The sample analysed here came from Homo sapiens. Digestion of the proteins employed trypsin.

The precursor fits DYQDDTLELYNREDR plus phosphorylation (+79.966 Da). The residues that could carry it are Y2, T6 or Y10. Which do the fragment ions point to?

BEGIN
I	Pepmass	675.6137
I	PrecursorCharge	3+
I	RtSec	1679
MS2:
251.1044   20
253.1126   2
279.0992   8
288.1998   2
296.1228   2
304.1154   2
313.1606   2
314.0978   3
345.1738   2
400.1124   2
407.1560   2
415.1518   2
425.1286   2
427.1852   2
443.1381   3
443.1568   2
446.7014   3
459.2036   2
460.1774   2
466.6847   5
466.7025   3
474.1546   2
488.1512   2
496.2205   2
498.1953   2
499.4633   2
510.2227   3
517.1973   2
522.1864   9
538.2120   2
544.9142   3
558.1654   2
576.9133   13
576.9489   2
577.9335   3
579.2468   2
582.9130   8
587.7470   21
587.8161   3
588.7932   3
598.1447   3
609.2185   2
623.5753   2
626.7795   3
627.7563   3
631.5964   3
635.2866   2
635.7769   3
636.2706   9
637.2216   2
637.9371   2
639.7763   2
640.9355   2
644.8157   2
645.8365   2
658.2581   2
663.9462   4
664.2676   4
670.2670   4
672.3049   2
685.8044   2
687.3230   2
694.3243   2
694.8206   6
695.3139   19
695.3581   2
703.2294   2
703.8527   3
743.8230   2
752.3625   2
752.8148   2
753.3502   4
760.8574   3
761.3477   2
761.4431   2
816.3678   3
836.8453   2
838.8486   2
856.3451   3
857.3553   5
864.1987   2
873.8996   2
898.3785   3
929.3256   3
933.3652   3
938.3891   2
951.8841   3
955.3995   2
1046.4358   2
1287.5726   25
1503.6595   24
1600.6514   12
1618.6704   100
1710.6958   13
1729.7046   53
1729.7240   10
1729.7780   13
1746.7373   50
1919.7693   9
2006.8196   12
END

Compatible with y6++ at 466.6847, y8++ at 587.7470 and y9 at 1287.5726: Y10. Not compatible: T6. y9 at 1287.5726, y12 at 1618.6704 and y13 at 1746.7373 can be explained by Y10 but not by Y2. Y10 is the site: DYQDDTLELY(ph)NREDR.

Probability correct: 99%
Matched peaks:
ion	m/z
y5++	345.1738
y6++	466.6847
y8++	587.7470
y9	1287.5726
y10++	694.8206
y11	1503.6595
y12	1618.6704
y13	1746.7373
y13+++	582.9130
y14++	955.3995
b2	279.0992
b3	407.1560
b4	522.1864
b5	637.2216
y5-NH3	672.3049
y9-H2O++	635.2866
y9-NH3++	635.7769
y10-H2O++	685.8044
y11-NH3++	743.8230
y12-H2O	1600.6514
y13-NH3	1729.7046
a2	251.1044
a5	609.2185